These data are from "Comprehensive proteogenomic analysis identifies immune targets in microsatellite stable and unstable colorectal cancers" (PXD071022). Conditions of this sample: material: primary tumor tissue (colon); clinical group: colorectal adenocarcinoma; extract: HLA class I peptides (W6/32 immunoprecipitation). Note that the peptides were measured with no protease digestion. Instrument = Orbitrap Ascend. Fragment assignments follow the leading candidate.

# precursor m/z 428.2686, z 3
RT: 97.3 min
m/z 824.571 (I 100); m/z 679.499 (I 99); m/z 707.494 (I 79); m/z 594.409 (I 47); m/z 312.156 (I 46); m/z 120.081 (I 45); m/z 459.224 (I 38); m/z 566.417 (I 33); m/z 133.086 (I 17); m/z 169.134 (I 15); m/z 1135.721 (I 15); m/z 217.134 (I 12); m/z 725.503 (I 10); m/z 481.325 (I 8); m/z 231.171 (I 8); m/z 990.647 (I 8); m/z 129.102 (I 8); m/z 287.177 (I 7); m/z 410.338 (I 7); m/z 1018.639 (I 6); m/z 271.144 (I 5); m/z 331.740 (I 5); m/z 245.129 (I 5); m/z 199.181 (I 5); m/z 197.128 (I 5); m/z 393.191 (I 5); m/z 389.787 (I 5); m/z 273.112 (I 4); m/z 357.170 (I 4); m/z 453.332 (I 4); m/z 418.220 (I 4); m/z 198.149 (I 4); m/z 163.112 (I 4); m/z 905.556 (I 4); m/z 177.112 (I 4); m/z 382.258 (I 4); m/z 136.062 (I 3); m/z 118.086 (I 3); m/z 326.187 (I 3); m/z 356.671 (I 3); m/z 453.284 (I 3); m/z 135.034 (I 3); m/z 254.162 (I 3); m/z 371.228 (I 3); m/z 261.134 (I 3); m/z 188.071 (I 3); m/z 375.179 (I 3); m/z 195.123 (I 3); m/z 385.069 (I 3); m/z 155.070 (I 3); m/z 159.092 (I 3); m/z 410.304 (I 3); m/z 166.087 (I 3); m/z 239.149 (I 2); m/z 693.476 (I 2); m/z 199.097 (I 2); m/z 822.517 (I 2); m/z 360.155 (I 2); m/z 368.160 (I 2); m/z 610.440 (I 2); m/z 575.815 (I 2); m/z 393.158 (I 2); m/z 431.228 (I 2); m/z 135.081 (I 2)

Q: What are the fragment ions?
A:
m/z 118.086: y1
m/z 231.171: y2
m/z 824.571: y7
m/z 1135.721: y10
m/z 245.129: b2
m/z 459.224: b4
m/z 326.187: b3-H2O
m/z 217.134: a2
m/z 431.228: a4
m/z 312.156: PVD internal
m/z 382.258: PRK internal
m/z 481.325: PRKV internal
m/z 594.409: PRKVL internal
m/z 707.494: PRKVLI internal
m/z 120.081: imm. F

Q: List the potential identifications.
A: FPVDPRKVLIV (0.90)

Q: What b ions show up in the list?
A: b2 and b4.